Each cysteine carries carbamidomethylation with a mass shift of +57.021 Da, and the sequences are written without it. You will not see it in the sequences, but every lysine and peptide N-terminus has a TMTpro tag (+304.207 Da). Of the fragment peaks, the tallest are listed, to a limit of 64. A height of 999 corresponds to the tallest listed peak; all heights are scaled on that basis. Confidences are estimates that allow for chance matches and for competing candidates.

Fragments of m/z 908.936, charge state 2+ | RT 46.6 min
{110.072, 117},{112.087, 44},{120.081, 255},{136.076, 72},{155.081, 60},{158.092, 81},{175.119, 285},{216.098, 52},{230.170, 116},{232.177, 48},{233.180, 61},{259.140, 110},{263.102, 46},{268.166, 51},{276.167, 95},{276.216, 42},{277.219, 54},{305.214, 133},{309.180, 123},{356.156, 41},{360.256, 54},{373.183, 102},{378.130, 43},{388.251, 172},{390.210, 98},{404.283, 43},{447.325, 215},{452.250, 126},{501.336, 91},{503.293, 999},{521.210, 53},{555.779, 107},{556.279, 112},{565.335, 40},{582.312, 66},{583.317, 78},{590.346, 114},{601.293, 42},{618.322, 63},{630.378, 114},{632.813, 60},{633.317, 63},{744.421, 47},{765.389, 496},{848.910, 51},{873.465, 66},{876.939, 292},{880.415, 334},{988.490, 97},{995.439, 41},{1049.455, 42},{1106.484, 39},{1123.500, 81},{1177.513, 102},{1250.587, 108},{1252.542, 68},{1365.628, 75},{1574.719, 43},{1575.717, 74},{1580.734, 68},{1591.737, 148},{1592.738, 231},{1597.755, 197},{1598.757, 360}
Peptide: M(+15.99)IEQDDFDINTR (confidence 99%)
Calculated monoisotopic mass: 1815.8634 Da
Matched intensity: 58%
Bonds covered: 11 of 11
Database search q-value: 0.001
Protein: Bifunctional UDP-N-acetylglucosamine 2-epimerase/N-acetylmannosamine kinase (GNE, Q9Y223)
Stretches of unproven order: none
Fragment matches:
175.12,y1
276.17,y2
390.21,y3
503.29,y4
618.32,y5
765.39,y6
880.42,y7
995.44,y8
1123.50,y9
1252.54,y10
1365.63,y11
452.25,b1
565.34,b2
158.09,y1-NH3
259.14,y2-NH3
373.18,y3-NH3
601.29,y5-NH3
1106.48,y9-NH3
501.34,b2-CH4SO
630.38,b3-CH4SO
873.47,b5-CH4SO
988.49,b6-CH4SO
1250.59,b8-CH4SO
876.94,p-CH4SO^2
216.10,int. NT
263.10,int. DF
378.13,int. DDF
112.09,imm R-NH3
120.08,imm F
305.21,intact tag

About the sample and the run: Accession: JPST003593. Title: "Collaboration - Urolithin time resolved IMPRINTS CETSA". This one is from Homo sapiens. Experimental condition: strain: HEK293; material: cells; fraction: 2. Peptides were produced with trypsin as the protease. The peptide ions were fragmented by HCD; the mass spectrometer was Q Exactive.